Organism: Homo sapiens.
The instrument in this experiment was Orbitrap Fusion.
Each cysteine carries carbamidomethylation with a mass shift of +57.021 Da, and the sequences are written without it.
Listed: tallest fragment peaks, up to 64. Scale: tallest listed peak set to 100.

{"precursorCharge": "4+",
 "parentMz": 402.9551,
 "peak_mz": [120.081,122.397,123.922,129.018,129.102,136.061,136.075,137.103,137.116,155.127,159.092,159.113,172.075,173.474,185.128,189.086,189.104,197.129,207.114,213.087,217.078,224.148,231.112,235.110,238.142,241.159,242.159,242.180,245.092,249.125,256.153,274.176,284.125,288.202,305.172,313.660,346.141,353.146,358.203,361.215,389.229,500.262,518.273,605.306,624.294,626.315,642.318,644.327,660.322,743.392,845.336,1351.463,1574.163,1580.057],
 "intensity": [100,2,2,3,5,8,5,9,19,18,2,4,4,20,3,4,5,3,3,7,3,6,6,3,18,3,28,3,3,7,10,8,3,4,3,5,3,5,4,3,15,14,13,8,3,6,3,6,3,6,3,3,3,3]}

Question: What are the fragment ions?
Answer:
F immonium: 120.081
y1-H2O+: 137.116
y1+: 155.127
SE-CO internal: 189.086
FS-CO internal: 207.114
PD internal: 213.087
SE internal: 217.078
y2-H2O+: 224.148
FS internal: 235.110
y2+: 242.159
b2+: 274.176
PDA internal: 284.125
b6-H2O++: 313.660
y3+: 389.229
y4-H2O+: 500.262
y4+: 518.273
y5+: 605.306
b6-H2O+: 626.315
b6+: 644.327
b7+: 743.392

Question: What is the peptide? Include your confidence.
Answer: K(+8)HPDASVNFSEFSK(+8) 0.99

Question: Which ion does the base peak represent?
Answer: What appears at m/z 120.081 is F immonium, namely the immonium ion of phenylalanine.